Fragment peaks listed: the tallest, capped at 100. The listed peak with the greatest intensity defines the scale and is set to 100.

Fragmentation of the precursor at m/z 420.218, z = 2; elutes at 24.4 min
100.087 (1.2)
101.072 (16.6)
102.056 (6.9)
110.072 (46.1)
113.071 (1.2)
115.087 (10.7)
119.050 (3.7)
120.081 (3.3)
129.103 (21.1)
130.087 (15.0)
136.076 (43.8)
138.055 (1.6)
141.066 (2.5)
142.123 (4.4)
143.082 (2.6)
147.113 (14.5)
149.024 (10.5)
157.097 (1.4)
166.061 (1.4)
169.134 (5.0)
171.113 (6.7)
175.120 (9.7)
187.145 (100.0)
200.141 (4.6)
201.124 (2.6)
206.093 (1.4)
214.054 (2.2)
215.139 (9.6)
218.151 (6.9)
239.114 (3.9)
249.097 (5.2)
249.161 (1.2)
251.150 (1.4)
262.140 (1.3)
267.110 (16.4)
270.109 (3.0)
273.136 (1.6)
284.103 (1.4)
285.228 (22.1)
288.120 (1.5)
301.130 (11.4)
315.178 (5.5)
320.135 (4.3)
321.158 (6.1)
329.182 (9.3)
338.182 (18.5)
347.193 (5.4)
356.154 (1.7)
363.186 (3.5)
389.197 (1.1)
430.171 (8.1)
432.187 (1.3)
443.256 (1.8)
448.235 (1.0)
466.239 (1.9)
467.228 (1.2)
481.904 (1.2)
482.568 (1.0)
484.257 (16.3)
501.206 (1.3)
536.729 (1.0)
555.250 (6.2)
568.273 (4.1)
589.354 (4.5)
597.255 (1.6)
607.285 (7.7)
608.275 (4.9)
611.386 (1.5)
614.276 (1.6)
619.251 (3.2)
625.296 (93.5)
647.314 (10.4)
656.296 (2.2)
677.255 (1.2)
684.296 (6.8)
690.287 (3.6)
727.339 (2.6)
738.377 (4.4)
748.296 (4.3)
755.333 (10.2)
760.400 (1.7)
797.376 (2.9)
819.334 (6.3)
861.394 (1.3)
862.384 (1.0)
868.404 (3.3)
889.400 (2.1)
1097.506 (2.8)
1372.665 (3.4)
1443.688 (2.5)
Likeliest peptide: TLGTEYR, probability 0.99
Calculated monoisotopic mass: 838.4185 Da | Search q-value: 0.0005
Matched peaks: y1 (175.120), y2 (338.182), y3 (467.228), y4 (568.273), y5 (625.296), y6 (738.377), b2 (215.139), y2-NH3 (321.158), y5-H2O (607.285), y5-NH3 (608.275), a2 (187.145), int. LG (171.113), int. GTE-H2O (270.109), int. GTE (288.120), imm E (102.056), imm Y (136.076)

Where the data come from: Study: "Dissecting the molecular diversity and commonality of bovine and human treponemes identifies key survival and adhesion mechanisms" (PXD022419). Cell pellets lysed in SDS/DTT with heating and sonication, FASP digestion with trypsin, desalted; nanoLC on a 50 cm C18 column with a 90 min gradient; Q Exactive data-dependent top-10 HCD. Sample conditions: material: cell pellet. The protein sample was treated with trypsin for digestion. What were the spectra measured on? Q Exactive.